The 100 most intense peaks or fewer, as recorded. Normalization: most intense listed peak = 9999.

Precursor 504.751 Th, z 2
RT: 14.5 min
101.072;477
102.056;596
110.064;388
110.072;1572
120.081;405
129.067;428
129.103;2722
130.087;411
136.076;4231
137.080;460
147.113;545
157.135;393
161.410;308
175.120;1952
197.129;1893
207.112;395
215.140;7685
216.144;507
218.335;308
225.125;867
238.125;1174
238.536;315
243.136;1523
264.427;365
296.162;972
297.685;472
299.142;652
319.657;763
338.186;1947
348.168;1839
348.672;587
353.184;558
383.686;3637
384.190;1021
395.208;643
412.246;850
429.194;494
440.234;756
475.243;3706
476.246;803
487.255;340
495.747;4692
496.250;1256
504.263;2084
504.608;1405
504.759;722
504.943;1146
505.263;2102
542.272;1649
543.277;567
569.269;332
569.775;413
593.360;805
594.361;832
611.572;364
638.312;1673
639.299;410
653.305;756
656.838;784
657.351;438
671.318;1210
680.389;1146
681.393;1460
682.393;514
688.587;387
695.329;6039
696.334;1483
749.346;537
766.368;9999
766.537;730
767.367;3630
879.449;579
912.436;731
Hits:
1. ELAGYHYR - 0.99
Mods: none
Formula: C46H65N13O13
Calculated mass: 1007.4825 Da
Cleavages seen: 7 of 7
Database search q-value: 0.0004
From protein: 3',5'-cyclic-nucleotide phosphodiesterase (C3Y92_06905, A0A4P6HZW7)
Protein positions: 243-250
Precursor neutral mass: 1007.487 Da
Labelled peaks: 175.120: y1 | 338.186: y2 | 475.243: y3 | 638.312: y4 | 319.657: y4^2 | 695.329: y5 | 348.168: y5^2 | 766.368: y6 | 383.686: y6^2 | 879.449: y7 | 440.234: y7^2 | 243.136: b2 | 671.318: b6 | 749.346: y6-NH3 | 225.125: b2-H2O | 296.162: b3-H2O | 353.184: b4-H2O | 653.305: b6-H2O | 102.056: a1 | 215.140: a2 | 495.747: prec-H2O^2 | 101.072: int. AG-CO | 129.067: int. AG | 110.072: imm H | 136.076: imm Y | 137.080: imm Y iso1 | 216.144: a2 iso1 | 348.672: y5^2 iso1 | 384.190: y6^2 iso1 | 476.246: y3 iso1 | 496.250: prec-H2O^2 iso1 | 696.334: y5 iso1 | 767.367: y6 iso1

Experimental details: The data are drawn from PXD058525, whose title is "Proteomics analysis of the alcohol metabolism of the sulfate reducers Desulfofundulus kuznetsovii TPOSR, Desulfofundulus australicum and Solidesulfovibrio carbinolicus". Conditions of this sample: material: cells; genotype: wild type; treatment: electron donor: methanol; dose: 20 mM; medium: sulfate basal medium with cobalt and vitamin B12; time: mid-exponential phase. Digestion protease: trypsin. Acquisition: HCD on Orbitrap Exploris 480.